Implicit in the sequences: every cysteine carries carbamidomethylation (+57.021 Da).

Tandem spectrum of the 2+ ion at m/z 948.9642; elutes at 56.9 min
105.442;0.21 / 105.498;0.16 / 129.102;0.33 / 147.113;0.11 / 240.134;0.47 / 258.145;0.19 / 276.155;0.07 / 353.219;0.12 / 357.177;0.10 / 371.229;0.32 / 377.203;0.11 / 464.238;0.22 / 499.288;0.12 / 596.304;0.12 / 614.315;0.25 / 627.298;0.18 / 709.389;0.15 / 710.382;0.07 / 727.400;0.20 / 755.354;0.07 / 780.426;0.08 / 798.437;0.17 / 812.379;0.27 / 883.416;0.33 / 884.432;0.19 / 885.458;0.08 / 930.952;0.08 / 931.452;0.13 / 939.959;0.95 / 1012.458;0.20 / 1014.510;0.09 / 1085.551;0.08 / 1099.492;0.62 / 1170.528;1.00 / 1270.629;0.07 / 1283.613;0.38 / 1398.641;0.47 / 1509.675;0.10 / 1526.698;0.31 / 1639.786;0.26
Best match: EKLQDIASEAGQYSTEK, very strong, 99%
Modified residues: none
Elemental formula: C80H129N21O32
Matched intensity: 90%
Bond coverage: 15 of 16
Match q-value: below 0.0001
Order not fixed by the main ion series: E1-K2
Peak assignments: 147.11 = y1; 276.16 = y2; 377.20 = y3; 464.24 = y4; 627.30 = y5; 755.35 = y6; 812.38 = y7; 883.42 = y8; 1012.46 = y9; 1099.49 = y10; 1170.53 = y11; 1283.61 = y12; 1398.64 = y13; 1526.70 = y14; 1639.79 = y15; 258.15 = b2; 371.23 = b3; 499.29 = b4; 614.32 = b5; 727.40 = b6; 798.44 = b7; 1014.51 = b9; 1085.55 = b10; 1270.63 = b12; 129.10 = y1-H2O; 1509.68 = y14-NH3; 240.13 = b2-H2O; 353.22 = b3-H2O; 596.30 = b5-H2O; 709.39 = b6-H2O; 780.43 = b7-H2O; 939.96 = prec-H2O++; 357.18 = int. LQD

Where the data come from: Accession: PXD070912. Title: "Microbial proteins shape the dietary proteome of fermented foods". Sample conditions: material: tempeh; extract: SDS lysate, S-Trap tryptic peptides. The proteins underwent trypsin digestion. Instrument: Orbitrap Exploris 480, HCD.